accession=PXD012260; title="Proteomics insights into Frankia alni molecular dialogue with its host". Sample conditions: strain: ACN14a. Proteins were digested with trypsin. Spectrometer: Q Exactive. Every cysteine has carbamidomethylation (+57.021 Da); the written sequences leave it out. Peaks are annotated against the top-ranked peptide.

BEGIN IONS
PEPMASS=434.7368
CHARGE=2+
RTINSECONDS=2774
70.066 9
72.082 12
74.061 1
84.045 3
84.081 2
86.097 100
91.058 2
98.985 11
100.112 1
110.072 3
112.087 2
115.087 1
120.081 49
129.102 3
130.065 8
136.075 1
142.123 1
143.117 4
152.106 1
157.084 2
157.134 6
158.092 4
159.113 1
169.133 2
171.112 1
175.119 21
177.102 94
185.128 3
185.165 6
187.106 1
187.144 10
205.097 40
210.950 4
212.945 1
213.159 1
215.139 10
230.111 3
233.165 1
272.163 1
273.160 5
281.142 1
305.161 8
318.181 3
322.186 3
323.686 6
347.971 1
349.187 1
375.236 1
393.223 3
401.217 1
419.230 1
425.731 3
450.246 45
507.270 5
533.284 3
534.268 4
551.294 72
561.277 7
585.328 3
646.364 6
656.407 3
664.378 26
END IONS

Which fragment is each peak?
74.061 T immonium | 86.097 L/I immonium | 112.087 R-17 immonium | 120.081 F immonium | 158.092 y1-17 | 175.119 y1 | 177.102 a2 | 187.144 internal-LT-28 | 205.097 b2 | 215.139 internal-LT | 272.163 internal-LTG | 305.161 y2-17 | 318.181 b3 | 322.186 y2 | 323.686 y6-18^2+ | 393.223 y3 | 401.217 b4-18 | 419.230 b4 | 425.731 prec-18^2+ | 450.246 y4 | 533.284 y5-18 | 534.268 y5-17 | 551.294 y5 | 646.364 y6-18 | 664.378 y6

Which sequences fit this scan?
GFLTGAFR
How sure: secure